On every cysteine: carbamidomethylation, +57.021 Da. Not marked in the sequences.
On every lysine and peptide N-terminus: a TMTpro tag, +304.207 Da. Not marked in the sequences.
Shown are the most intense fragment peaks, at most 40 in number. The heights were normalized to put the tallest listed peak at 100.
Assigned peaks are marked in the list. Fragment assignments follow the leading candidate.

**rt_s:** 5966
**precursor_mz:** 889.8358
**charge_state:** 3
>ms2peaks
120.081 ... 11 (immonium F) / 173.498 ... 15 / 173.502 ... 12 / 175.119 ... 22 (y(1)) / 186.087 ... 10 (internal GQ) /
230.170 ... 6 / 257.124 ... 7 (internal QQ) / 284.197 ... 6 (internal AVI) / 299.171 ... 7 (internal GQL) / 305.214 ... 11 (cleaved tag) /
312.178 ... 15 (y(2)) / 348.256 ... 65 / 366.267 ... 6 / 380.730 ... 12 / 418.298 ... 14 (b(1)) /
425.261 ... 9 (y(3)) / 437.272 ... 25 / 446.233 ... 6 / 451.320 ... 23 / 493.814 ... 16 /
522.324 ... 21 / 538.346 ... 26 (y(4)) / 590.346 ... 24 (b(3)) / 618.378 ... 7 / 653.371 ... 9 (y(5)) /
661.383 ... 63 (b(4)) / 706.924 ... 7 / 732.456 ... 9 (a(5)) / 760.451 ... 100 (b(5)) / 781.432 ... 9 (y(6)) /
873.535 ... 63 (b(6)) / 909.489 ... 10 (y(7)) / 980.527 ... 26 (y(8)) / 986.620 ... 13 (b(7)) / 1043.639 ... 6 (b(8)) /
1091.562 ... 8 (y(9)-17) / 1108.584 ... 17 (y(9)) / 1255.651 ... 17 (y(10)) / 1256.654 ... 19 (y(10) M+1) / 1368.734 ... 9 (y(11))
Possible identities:
#1 LGDAVILGAGQLFQAQQDLLHR (prob. 0.99)
Formula: C113[13C]7H196N32[15N]2O34 | Calculated mass: 2666.4829 Da | Precursor mass error: +1.0 ppm | Bond coverage: 18 of 21 | Residues the ladder does not order: G2-D3, A9-Q11

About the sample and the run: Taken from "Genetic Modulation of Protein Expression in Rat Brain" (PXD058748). Organism of origin: Rattus norvegicus. Experimental condition: material: whole brain. Cleaved with trypsin. Recorded with HCD fragmentation (instrument: Orbitrap Fusion).